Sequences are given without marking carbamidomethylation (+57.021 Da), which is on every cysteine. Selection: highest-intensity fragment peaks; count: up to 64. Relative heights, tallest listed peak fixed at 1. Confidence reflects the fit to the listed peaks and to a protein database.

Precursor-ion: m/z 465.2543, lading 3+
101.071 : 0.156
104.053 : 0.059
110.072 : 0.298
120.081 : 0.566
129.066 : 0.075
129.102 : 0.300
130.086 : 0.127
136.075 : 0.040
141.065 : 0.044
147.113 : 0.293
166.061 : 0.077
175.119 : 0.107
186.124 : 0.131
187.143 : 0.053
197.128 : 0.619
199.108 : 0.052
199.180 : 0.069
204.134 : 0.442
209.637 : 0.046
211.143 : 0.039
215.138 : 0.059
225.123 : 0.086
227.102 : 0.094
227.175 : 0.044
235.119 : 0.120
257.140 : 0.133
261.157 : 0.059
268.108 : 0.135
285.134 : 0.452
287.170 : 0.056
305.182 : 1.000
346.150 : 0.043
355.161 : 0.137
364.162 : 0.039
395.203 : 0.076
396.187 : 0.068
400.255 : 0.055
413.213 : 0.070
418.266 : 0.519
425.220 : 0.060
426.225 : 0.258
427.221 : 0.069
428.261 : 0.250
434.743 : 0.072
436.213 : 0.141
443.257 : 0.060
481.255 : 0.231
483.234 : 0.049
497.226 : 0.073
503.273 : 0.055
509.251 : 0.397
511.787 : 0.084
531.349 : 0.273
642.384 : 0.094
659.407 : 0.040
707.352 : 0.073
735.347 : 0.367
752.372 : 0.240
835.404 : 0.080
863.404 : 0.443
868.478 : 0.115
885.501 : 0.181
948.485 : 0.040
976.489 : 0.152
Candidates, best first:
#1 (-17.03)-QLFHPEQLITGK - 80%
#2 (-17.03)-QIFHPEQLITGK - 20%
Mass alone cannot separate the I and L versions.
Identified fragments, taking the likeliest candidate: 305.182 -> y3 | 197.128 -> a2 | 120.081 -> imm F | 418.266 -> y4 | 285.134 -> int FH | 863.404 -> b7 | 204.134 -> y2 | 509.251 -> b4 | 735.347 -> b6 | 129.102 -> y1-H2O | 110.072 -> imm H | 147.113 -> y1 | 531.349 -> y5 | 481.255 -> a4 | 885.501 -> y8 | 101.071 -> imm Q | 976.489 -> b8 | 355.161 -> b3-NH3 | 257.140 -> int FH-CO | 186.124 -> y2-H2O | 130.086 -> y1-NH3 | 235.119 -> int HP | 868.478 -> y8-NH3 | 642.384 -> y6-NH3 | 227.102 -> int PE | 225.123 -> b2 | 511.787 -> y9 2+ | 835.404 -> a7 | 707.352 -> a6 | 434.743 -> y8-NH3 2+ | 199.180 -> int LI-CO | 443.257 -> y8 2+ | 215.138 -> int IT | 287.170 -> y3-H2O | 503.273 -> y9-NH3 2+ | 400.255 -> y4-H2O | 187.143 -> int IT-CO | 199.108 -> int PE-CO | 209.637 -> y4 2+ | 227.175 -> int LI | 346.150 -> int HPE-H2O | 659.407 -> y6 | 364.162 -> int HPE

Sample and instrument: Sample origin: Homo sapiens. The sample: material: colorectal tissue, microdissected cells (FFPE); clinical group: adenoma. Peptides were generated by digestion with trypsin. The fragmentation method was HCD.